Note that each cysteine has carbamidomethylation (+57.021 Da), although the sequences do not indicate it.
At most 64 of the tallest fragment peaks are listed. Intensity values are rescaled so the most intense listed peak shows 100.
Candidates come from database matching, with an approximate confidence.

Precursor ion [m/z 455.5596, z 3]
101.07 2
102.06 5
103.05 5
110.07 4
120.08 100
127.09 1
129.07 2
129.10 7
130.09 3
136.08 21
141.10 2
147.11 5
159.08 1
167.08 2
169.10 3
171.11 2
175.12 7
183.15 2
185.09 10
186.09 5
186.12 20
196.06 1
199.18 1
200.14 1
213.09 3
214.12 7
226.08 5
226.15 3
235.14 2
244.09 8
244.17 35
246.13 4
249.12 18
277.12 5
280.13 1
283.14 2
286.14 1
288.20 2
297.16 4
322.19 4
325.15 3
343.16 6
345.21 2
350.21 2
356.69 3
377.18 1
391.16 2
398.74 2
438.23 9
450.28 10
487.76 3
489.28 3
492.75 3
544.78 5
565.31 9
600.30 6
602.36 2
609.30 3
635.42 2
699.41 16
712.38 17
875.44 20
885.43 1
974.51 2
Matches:
1) FENVYFDKFR [0.99]
Calculated monoisotopic mass: 1363.6561 Da
Error: +0.6 ppm
Matched intensity: 67%
Annotation:
175.12 y(1)
322.19 y(2)
450.28 y(3)
565.31 y(4)
712.38 y(5)
356.69 y(5)^2+
875.44 y(6)
438.23 y(6)^2+
974.51 y(7)
487.76 y(7)^2+
544.78 y(8)^2+
609.30 y(9)^2+
277.12 b(2)
391.16 b(3)
600.30 y(9)-H2O^2+
249.12 a(2)
186.12 internal NV-CO
214.12 internal NV
226.08 internal EN-H2O
244.09 internal EN
325.15 internal ENV-H2O
343.16 internal ENV
377.18 internal NVY
102.06 Imm-E
120.08 Imm-F
136.08 Imm-Y

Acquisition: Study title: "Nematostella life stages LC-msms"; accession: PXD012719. Material from Nematostella vectensis was analysed. Digest: trypsin. Fragmentation: HCD; instrument: Q Exactive.